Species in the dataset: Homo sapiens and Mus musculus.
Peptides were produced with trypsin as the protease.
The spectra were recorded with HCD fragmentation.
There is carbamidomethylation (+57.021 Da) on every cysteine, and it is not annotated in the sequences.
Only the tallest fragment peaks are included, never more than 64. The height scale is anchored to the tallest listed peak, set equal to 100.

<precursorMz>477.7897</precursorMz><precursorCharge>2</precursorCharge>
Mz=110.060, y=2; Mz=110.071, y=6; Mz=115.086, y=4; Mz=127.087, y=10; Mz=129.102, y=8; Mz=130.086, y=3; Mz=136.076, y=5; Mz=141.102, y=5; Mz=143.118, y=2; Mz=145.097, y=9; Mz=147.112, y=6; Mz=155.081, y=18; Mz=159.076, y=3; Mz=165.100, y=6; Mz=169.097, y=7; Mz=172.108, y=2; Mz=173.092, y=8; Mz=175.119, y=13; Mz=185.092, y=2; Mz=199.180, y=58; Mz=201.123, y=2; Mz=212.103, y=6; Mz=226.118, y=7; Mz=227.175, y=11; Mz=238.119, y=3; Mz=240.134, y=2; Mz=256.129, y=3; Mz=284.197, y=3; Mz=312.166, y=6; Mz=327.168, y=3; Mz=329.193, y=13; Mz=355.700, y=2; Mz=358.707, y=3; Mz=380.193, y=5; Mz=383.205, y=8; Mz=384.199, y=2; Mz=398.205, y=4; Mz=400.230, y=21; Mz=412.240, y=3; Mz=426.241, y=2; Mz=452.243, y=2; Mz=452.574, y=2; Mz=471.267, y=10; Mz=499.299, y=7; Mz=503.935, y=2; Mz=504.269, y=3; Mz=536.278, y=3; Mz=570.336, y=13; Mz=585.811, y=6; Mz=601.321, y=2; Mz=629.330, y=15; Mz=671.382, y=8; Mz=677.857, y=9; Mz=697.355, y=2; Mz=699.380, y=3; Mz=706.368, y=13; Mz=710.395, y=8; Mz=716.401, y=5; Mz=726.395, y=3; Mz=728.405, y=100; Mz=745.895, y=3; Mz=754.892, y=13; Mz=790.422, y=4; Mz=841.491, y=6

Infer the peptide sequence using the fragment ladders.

Neutral precursor mass: 953.565 Da, from m/z 477.7897 at charge 2+.

y-ion ladder, read starting at the C-terminus, from H2O plus a proton (19.018):
y1 175.119: +156.101 = R
y3 400.230: +225.111 = a gap that may be P + Q (this step gives no order)
y4 499.299: +99.069 = V
y5 570.336: +71.037 = A
y6 671.382: +101.046 = T
y7 728.405: +57.023 = G
y8 841.491: +113.086 = L/I
Step from the last y ion to MH+: 113.08 = L/I

b series read N-terminus first; origin at a proton (1.007):
b2 227.175: +226.168 = a gap consistent with L/I + L/I
b3 284.197: +57.022 = G

The steps fix LLGTAV<gap 225.111>R, where a mass stands for residues that they leave open. L is written for L/I.

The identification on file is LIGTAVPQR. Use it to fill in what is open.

225.111 = PQ (calculated 225.111)
Total: 953.566 Da calculated, 953.565 Da from the precursor.

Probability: 0.99
Ion assignments: 728.405 [y7] | 199.180 [a2] | 400.230 [y3] | 155.081 [TA-H2O internal] | 175.119 [y1] | 570.336 [y5] | 227.175 [b2] | 145.097 [TA-CO internal] | 671.382 [y6] | 383.205 [y3-NH3] | 710.395 [y7-H2O] | 173.092 [TA internal] | 499.299 [y4] | 226.118 [PQ internal] | 841.491 [y8] | 412.240 [y8-H2O^2+] | 159.076 [GT internal] | 284.197 [b3] | 355.700 [y7-H2O^2+]